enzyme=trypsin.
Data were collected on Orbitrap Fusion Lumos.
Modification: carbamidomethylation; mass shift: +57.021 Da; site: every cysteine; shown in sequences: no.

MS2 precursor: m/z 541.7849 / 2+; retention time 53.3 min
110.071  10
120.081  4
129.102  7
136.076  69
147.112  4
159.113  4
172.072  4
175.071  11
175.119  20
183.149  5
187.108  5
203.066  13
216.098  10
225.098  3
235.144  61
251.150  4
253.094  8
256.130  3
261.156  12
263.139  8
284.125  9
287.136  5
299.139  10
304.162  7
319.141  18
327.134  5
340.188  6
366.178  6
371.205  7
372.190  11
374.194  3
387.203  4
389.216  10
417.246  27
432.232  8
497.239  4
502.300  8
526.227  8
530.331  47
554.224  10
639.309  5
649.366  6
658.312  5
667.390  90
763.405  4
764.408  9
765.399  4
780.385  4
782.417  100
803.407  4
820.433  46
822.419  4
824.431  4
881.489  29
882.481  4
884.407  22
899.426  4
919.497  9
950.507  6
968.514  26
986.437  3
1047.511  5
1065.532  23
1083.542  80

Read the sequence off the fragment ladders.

The neutral mass calculated from the precursor m/z 541.7849 and charge 2+ is 1081.555 Da.

The y ladder begins at 19.018 (water plus a proton) and is read from the C-terminus:
y1 147.112: +128.094 = K
y2 261.156: +114.044 = N
y3 389.216: +128.060 = Q
y4 502.300: +113.084 = L/I
y5 649.366: +147.066 = F
y6 763.405: +114.039 = N
y7 820.433: +57.028 = G
y8 919.497: +99.064 = V
The whole peptide (MH+) lies 163.07 above the last y ion, matching Y

Start at 1.007 (a proton) and follow the b series from the N-terminus:
b2 263.139: +262.132 = a gap that could be V + Y
b(n) 822.419: +559.280 = a stretch of undetermined residues
MH+ - H2O - last b ion: 242.13 = a gap that could be E + L/I, or K + N

Peptide match YVGNFIQNK; calc. mass 1081.556 Da. These steps cannot tell L from I.

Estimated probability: 0.99
Fragment assignments:
| m/z | ion |
|---|---|
| 120.08 | Imm-F |
| 129.10 | y1-H2O |
| 136.08 | Imm-Y |
| 147.11 | y1 |
| 235.14 | a2 |
| 261.16 | y2 |
| 263.14 | b2 |
| 319.14 | internal GNF |
| 371.21 | y3-H2O |
| 372.19 | y3-NH3 |
| 389.22 | y3 |
| 502.30 | y4 |
| 649.37 | y5 |
| 763.41 | y6 |
| 803.41 | y7-NH3 |
| 820.43 | y7 |
| 822.42 | b7 |
| 919.50 | y8 |
Looks chimeric with: DSVDHLLER, 2+, precursor 542.27. Ions: y1 175.12, b2 203.07, y2 304.16, y3 417.25, y4 530.33, b5 554.22, y5 667.39, b7 780.39, y6 782.42, y7 881.49, y8 968.51